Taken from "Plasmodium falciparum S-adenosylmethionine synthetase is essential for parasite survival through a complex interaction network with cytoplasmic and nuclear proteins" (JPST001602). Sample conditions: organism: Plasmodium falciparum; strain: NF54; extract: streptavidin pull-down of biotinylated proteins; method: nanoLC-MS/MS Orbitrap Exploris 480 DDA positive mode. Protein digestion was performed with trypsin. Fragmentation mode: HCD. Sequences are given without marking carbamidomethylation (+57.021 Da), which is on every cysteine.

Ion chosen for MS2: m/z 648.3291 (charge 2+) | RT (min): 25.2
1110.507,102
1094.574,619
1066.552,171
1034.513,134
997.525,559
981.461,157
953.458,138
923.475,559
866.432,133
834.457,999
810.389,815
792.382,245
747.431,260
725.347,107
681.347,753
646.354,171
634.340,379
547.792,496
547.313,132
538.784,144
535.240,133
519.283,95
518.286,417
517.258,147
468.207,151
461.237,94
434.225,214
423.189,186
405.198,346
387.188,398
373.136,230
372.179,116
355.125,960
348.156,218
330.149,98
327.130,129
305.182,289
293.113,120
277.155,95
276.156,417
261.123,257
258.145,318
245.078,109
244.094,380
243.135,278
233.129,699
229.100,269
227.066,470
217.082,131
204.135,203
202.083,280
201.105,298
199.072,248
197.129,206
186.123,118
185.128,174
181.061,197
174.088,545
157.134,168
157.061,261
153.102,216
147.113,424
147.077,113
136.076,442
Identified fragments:
147.11 y1 +K
204.14 y2 +G
305.18 y3 +T
434.23 y4 +E
547.31 y5 +I
634.34 y6 +S
747.43 y7 +L
834.46 y8 +S
997.53 y9 +Y
1094.57 y10 +P
547.79 y10(2+)
202.08 b2 +NS
186.12 y2-H2O
538.78 y10-H2O(2+)
174.09 a2
348.16 SPY internal
461.24 PYSL internal
136.08 imm Y
Assignment: NSPYSLSIETGK [99%]
Chemical formula: C56H90N14O21; Precursor mass error: +2.4 ppm; Bonds covered: 10 of 11; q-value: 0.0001; Neutral mass: 1294.644 Da